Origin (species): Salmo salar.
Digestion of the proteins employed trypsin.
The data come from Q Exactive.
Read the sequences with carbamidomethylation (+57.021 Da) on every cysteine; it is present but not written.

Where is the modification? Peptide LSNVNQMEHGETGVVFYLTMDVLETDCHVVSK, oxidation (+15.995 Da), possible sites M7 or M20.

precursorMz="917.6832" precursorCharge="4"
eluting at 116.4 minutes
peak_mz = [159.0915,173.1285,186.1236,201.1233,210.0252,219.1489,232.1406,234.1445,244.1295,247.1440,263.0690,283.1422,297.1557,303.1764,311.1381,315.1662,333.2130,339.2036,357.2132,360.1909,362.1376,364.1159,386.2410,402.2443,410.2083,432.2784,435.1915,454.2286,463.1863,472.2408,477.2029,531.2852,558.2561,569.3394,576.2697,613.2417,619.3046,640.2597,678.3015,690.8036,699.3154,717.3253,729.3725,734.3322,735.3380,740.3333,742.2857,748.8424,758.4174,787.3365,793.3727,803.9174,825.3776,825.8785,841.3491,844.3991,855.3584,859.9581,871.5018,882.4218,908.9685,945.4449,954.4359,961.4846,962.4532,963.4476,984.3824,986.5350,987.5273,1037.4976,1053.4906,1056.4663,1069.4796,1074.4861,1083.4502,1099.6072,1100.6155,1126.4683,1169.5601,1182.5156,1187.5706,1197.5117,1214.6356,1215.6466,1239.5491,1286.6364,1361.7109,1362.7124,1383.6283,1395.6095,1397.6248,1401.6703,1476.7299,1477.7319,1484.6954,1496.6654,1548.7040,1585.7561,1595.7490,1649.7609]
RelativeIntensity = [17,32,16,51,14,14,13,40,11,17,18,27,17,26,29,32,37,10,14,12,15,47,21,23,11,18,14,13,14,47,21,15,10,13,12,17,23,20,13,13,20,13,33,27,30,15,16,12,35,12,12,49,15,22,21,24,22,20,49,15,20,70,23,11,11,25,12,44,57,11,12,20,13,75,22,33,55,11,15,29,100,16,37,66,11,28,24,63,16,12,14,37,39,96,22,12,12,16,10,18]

It is on M20, making the peptide LSNVNQMEHGETGVVFYLTM[+15.9949]DVLETDCHVVSK. Fits M20, not M7: b13 2+ at 699.3154, y16 2+ at 963.4476 and y14 at 1649.7609.

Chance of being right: 0.99
Peak assignments: 173.1285 is a2, 201.1233 is b2, 234.1445 is y2, 297.1557 is b3-H2O, 315.1662 is b3, 333.2130 is y3, 362.1376 is internal M[+15.9949]DV, 364.1159 is internal TM[+15.9949]D, 410.2083 is internal VFY, 432.2784 is y4, 463.1863 is internal TM[+15.9949]DV, 477.2029 is internal LTM[+15.9949]D, 569.3394 is y5, 690.8036 is b13-NH3 2+, 699.3154 is b13 2+, 729.3725 is y6, 740.3333 is b14-NH3 2+, 748.8424 is b14 2+, 825.3776 is y14 2+, 825.8785 is y14 2+ M+1, 844.3991 is y7, 945.4449 is y8, 963.4476 is y16 2+, 1056.4663 is y9-H2O, 1074.4861 is y9, 1169.5601 is y10-H2O, 1187.5706 is y10, 1239.5491 is b11, 1286.6364 is y11, 1397.6248 is b13, 1401.6703 is y12, 1484.6954 is y13-CH4SO, 1496.6654 is b14, 1548.7040 is y13, 1585.7561 is y14-CH4SO, 1595.7490 is b15, 1649.7609 is y14
Likely also present: DLKDFDLDINLEVAGR, charge 2, m/z 916.97; its peaks: 232.1406 is y2, 303.1764 is y3, 357.2132 is b3, 402.2443 is y4, 472.2408 is b4, 531.2852 is y5, 619.3046 is b5, 734.3322 is b6, 758.4174 is y7, 871.5018 is y8, 1099.6072 is y10, 1214.6356 is y11, 1361.7109 is y12, 1476.7299 is y13